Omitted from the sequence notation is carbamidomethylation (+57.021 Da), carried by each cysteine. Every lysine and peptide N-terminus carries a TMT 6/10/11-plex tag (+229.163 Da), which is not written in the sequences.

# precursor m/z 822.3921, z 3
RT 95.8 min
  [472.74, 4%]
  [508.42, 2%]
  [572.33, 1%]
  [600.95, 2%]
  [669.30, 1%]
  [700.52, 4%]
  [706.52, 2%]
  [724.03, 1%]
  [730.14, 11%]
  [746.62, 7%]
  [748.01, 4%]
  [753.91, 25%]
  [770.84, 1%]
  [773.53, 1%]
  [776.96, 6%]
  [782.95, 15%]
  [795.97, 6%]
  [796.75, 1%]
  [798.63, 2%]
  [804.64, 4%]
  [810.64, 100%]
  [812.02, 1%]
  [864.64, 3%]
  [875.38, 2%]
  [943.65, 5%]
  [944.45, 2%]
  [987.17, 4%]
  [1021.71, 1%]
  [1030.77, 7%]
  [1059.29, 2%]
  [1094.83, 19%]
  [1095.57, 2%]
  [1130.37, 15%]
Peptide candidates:
* AVANCQAAQGQYVHTGSSGAAST - high, 90%
Theoretical neutral mass: 2464.1604 Da; Precursor mass error: -2.4 ppm; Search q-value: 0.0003; Neutral mass: 2464.154 Da
Fragment matches:
| m/z | ion |
|---|---|
| 875.38 | y10 |
| 746.62 | b12^2 |
| 795.97 | b13^2 |
| 864.64 | b14^2 |
| 943.65 | b16^2 |
| 987.17 | b17^2 |
| 1030.77 | b18^2 |
| 1059.29 | b19^2 |
| 1094.83 | b20^2 |
| 1130.37 | b21^2 |

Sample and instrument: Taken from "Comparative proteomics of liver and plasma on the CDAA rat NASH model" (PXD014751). This sample is of Rattus norvegicus origin. Experimental condition: strain: Han Wistar (RjHan:WI); time: 12 weeks on diet; diet: CDAA and CSAA animals mixed in one TMT plex. Digestion enzyme: trypsin. Which instrument and fragmentation? Orbitrap Fusion Lumos and CID. Low-resolution MS/MS; allow 0.5 m/z on fragment masses.